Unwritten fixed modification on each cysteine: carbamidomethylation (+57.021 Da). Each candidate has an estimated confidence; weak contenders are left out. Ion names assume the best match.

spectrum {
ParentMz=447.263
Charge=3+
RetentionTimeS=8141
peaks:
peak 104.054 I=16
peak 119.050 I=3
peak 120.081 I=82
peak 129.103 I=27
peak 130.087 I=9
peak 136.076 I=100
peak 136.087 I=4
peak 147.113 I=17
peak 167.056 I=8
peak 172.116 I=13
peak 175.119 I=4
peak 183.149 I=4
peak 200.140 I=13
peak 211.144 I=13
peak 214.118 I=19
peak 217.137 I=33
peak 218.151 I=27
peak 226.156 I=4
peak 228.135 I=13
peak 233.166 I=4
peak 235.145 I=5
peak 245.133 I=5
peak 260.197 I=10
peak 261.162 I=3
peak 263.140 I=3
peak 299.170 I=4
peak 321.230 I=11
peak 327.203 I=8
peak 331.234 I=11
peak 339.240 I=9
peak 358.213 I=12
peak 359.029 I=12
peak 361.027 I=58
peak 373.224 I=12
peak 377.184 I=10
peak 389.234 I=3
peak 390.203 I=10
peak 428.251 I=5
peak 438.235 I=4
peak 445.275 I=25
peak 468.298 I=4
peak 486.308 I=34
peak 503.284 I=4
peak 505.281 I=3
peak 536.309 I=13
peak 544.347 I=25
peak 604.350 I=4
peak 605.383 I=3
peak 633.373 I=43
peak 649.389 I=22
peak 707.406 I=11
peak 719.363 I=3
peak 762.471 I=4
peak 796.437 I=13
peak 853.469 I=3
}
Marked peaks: y(1) (147.113) | y(2) (218.151) | y(3) (331.234) | y(4) (445.275) | y(5) (544.347) | y(6) (707.406) | b(2) (226.156) | b(3) (339.240) | b(4) (486.308) | b(5) (633.373) | b(6) (796.437) | b(8)(2+) (505.281) | y(1)-18 (129.103) | y(1)-17 (130.087) | y(2)-18 (200.140) | y(4)-17 (428.251) | b(3)-18 (321.230) | b(4)-18 (468.298) | b(4)-17(2+) (235.145) | a(5) (605.383) | int. PL-28 (183.149) | int. PL (211.144) | int. VN (214.118) | int. NL (228.135) | int. LF-28 (233.166) | int. LF (261.162) | int. YV (263.140) | int. NLA (299.170) | int. VNL (327.203) | int. PLF (358.213) | int. YVN (377.184) | immonium F (120.081) | immonium Y (136.076)
Best candidate: KPLFFYVNLAK (very strong)
Intensity explained: 70%
Backbone bonds with an ion: 9 of 10
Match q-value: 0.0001
Protein: DNA/RNA-binding protein Alba-like domain-containing protein (SHCRBa_170_C07_R_130, A0A059Q1G5)
Protein positions: 46-56
Neutral mass: 1338.767 Da

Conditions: The digestion used trypsin. Run on Q Exactive.